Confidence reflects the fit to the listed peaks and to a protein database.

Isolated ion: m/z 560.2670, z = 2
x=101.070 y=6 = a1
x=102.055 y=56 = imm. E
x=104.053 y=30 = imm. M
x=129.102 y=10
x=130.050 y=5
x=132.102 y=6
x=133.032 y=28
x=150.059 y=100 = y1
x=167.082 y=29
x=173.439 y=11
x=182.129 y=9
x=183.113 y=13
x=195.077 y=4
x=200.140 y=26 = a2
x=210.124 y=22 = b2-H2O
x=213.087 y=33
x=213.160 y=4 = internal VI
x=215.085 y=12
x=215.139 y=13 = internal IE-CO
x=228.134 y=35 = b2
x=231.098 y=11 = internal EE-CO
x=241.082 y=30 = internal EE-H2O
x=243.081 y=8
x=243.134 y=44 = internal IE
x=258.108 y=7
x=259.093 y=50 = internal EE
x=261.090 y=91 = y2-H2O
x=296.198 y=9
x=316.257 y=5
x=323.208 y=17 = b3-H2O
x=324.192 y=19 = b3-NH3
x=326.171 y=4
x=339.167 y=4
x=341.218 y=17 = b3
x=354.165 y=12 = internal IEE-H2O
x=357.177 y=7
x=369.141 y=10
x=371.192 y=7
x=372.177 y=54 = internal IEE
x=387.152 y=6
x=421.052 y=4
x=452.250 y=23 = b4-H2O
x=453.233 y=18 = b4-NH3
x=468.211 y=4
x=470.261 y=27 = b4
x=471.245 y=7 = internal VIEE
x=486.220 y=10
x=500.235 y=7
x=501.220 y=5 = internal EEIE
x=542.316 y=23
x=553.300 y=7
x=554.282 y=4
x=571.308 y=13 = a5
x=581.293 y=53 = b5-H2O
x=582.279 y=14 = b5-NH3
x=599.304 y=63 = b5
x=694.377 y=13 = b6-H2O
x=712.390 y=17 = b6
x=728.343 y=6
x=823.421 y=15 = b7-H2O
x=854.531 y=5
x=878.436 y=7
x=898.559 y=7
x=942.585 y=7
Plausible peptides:
  QVIEEIEEM - 99%
PTMs: none | Precursor error: +2.6 ppm | Intensity explained: 74% | Bond coverage: 6 of 8 | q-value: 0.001 | Stretches of unproven order: Q1-V2

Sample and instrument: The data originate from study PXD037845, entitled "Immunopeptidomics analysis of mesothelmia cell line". Taxon: Homo sapiens. No protease step here; the peptides were measured undigested. The experiment used Orbitrap Fusion as its mass spectrometer.